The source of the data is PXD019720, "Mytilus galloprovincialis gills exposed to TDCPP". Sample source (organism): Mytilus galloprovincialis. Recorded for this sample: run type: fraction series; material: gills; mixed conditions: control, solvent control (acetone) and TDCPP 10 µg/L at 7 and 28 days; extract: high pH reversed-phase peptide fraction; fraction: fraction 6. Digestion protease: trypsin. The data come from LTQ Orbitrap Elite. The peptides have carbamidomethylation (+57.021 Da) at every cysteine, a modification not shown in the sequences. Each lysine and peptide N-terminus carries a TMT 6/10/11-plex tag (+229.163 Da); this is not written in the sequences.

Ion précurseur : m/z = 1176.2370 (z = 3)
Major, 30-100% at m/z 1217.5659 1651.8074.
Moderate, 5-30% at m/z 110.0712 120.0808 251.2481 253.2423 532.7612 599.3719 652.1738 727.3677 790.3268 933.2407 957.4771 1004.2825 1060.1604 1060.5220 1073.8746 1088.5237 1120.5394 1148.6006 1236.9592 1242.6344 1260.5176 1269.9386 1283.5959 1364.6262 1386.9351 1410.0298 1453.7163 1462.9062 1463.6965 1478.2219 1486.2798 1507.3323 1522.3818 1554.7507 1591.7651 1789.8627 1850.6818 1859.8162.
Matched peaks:
y11: 1120.54
y12 +Y: 1283.60
y14 +GI: 1453.72
y14^2+: 727.37
y15 +T: 1554.75
y16 +P: 1651.81
b4: 599.37
b7 +NED: 957.48
b8 +M: 1088.52
b9 +E: 1217.57
b10 +F: 1364.63
b11 +V: 1463.70
b12 +Q: 1591.77
a8: 1060.52
Imm-H: 110.07
Imm-F: 120.08
Leading candidate: AGLQNEDMEFVQFHPTGIYGAGCLITEGSR [90%]
Intensity explained: 62% | Bond coverage: 12 of 29 | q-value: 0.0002 | Protein match: Succinate dehydrogenase (Ubiquinone) flavoprotein subunit (MGAL_10B018239, A0A8B6D2H6) | Protein's organism: Mytilus galloprovincialis | Measured neutral mass: 3525.689 Da | Order taken from the database: A1-Q4, N5-D7, F13-H14, G17-I18, G20-R30